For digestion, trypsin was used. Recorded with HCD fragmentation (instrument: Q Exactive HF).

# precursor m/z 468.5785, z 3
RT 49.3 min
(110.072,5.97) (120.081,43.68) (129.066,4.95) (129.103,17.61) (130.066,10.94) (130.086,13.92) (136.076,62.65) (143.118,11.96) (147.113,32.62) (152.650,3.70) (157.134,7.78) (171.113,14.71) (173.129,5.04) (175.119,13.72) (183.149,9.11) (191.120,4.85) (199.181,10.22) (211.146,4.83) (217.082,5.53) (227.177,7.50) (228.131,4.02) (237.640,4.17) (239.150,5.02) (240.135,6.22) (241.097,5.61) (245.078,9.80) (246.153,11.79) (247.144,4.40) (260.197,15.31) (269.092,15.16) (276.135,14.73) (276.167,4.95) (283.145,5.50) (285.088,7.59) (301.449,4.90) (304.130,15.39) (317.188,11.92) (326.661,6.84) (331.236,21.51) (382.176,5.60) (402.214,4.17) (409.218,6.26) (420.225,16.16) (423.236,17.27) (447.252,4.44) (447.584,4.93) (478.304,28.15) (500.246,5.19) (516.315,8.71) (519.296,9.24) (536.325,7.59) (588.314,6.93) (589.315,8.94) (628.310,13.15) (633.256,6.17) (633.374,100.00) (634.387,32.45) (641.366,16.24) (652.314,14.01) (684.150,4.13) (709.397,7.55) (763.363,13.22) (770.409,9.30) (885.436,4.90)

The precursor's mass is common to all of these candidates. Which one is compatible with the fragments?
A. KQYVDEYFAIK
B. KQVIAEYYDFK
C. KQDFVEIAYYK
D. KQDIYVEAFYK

Choose A, KQYVDEYFAIK. Ion matches (b and y): 10 for A, 1 for B, 1 for C and 1 for D.

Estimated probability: 0.99
Peak assignments: 120.081: imm F, 129.103: y1-H2O, 130.086: y1-NH3, 136.076: imm Y, 147.113: y1, 239.150: b2-H2O, 240.135: b2-NH3, 260.197: y2, 331.236: y3, 382.176: internal YFA, 402.214: b3-H2O, 420.225: b3, 478.304: y4, 519.296: b4, 641.366: y5, 763.363: b6, 770.409: y6, 885.436: y7